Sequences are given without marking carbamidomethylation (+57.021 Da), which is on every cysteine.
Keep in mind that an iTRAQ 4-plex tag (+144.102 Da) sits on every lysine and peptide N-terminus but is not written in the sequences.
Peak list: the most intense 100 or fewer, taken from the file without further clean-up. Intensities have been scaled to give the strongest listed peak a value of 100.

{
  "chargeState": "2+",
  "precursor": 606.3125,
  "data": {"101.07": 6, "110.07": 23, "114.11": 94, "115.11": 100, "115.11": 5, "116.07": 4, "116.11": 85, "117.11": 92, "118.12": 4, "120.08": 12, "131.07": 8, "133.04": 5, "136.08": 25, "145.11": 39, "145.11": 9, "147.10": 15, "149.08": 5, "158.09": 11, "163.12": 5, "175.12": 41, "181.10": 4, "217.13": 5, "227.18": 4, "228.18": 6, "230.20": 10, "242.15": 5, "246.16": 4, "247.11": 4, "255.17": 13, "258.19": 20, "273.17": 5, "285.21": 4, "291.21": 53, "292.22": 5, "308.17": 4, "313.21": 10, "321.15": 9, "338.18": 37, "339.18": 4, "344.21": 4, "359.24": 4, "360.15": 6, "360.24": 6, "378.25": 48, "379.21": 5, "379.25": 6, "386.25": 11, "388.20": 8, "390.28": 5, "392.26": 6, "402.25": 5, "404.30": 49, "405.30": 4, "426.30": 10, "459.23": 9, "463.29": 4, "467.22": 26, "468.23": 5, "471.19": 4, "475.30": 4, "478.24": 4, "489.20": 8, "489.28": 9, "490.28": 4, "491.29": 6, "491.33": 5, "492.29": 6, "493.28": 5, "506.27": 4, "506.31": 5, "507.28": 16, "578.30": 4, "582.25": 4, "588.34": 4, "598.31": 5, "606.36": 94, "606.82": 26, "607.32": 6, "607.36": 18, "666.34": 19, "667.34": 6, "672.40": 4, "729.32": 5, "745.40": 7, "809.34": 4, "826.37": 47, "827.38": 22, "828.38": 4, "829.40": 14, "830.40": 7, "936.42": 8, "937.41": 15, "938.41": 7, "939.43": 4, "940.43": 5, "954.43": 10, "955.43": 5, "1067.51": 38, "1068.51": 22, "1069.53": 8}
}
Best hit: LQPFN(deam)EYR (prob. 99%)
PTMs: deamidation on N5
Calculated monoisotopic mass: 1210.6104 Da
Mass error: +0.0 ppm
Bond coverage: 7 of 7
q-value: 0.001
From protein: Prostaglandin G/H synthase 1 (Ptgs1, P22437)
Protein's organism: Mus musculus
Neutral mass: 1210.610 Da
Residues whose order the peaks leave open: none
Ions assigned: 115.11: tag reporter, 114.11: tag reporter, 117.11: tag reporter, 116.11: tag reporter, 826.37: y6, 175.12: y1, 145.11: intact tag, 338.18: y2, 467.22: y3, 136.08: imm(Y), 827.38: y6 13C, 258.19: b1, 937.41: y7-NH3, 120.08: imm(F), 386.25: b2, 158.09: y1-NH3, 230.20: a1, 954.43: y7, 321.15: y2-NH3, 936.42: y7-H2O, 489.20: internal PFN(deam)E, 745.40: b5, 938.41: y7-NH3 13C, 360.15: internal PFN(deam), 101.07: imm(Q), 729.32: y5, 955.43: y7 13C, 468.23: y3 13C, 115.11: tag reporter, 809.34: y6-NH3, 828.38: y6 13C2, 339.18: y2 13C, 582.25: y4, 118.12: tag reporter 13C

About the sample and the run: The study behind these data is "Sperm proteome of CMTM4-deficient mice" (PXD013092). The sample material stems from Mus musculus. Conditions of this sample: material: sperm; itraq mix: Cmtm4 knockout and wild type. Proteolysis: trypsin. Acquisition instrument: Q Exactive.